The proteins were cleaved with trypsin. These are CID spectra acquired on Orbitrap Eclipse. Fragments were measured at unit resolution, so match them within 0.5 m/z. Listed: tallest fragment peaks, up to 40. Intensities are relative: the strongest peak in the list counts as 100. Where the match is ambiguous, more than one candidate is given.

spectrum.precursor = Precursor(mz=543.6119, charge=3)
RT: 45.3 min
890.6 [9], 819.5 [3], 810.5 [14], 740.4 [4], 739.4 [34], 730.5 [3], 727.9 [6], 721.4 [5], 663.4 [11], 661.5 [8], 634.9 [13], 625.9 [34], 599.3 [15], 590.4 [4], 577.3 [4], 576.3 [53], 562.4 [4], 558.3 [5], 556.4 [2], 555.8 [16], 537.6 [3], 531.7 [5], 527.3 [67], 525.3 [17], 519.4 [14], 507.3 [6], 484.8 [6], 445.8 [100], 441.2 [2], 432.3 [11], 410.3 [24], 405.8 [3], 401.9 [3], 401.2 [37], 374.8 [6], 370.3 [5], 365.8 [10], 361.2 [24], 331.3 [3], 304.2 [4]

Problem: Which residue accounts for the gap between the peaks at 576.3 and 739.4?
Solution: The observed gap, 163.1, agrees with the residue mass of tyrosine (Y), 163.1.

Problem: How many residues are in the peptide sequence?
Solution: 14 residues long.

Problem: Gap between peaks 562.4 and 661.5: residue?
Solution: Observed difference: 99.1. Matching residue: valine (V). Residue mass: 99.1.

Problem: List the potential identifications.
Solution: {"(tmtpro)-DAAVSAAYGSAGER": "confident"}

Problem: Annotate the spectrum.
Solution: y2 = 304.2, y3 = 361.2, y7^2 = 370.3, y8^2 = 405.8, b6^2 = 410.3, y4 = 432.3, y9^2 = 441.2, b7^2 = 445.8, y10^2 = 484.8, y5 = 519.4, y11-H2O^2 = 525.3, b8^2 = 527.3, b9^2 = 555.8, y6-H2O = 558.3, b3 = 562.4, y6 = 576.3, y6 isotope = 577.3, b10-H2O^2 = 590.4, b10^2 = 599.3, b11-H2O^2 = 625.9, b11^2 = 634.9, b4 = 661.5, b12^2 = 663.4, y7-H2O = 721.4, b13^2 = 727.9, b5-H2O = 730.5, y7 = 739.4, y7 isotope = 740.4, y8 = 810.5, b6 = 819.5, b7 = 890.6

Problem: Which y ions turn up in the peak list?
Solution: y2, y3, y4, y5, y6, y7, y8, y9 and y10.

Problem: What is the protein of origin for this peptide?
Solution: methylmalonate-semialdehyde dehydrogenase (CoA acylating) (mmsA, A0A5P2C316), residues 271 to 284.

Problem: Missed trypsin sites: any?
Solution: Zero missed sites.